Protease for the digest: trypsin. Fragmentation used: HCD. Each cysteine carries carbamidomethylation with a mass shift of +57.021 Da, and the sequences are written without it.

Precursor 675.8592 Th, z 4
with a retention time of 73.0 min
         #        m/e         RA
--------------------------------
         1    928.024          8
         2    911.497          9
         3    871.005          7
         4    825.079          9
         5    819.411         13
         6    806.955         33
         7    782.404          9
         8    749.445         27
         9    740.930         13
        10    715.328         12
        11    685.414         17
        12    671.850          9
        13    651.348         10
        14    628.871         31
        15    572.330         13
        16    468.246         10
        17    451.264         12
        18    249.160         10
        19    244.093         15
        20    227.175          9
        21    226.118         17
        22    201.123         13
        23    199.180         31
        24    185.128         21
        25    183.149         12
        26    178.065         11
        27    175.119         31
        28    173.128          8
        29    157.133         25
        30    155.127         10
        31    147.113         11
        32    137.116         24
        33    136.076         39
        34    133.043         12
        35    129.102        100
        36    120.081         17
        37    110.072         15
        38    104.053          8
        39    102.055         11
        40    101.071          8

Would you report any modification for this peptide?
No modification to report.

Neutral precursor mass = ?
2699.408 Da, i.e. (m/z − 1.00728) × 4.

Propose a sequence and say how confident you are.
KVENEDMNKDQILLEKEAELRR
Confidence: confident, 99%

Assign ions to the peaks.
  101.071 immonium Q
  102.055 immonium E
  104.053 immonium M
  175.119 y1+
  451.264 y7++
  572.330 y9++
  628.871 y10++
  685.414 y11++
  715.328 b6+
  740.930 y12-NH3++
  749.445 y12++
  806.955 y13++
  825.079 y20+++
  871.005 y14++
  928.024 y15++

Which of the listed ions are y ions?
y1, y7, y9, y10, y11, y12, y13, y14, y15 and y20.

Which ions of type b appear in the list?
b6.

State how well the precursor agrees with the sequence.
The calculated m/z equals 675.8551; accordingly, the error equals +6.1 ppm.

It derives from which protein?
Septin-2 (SEPTIN2, Q15019), residues 310 to 331.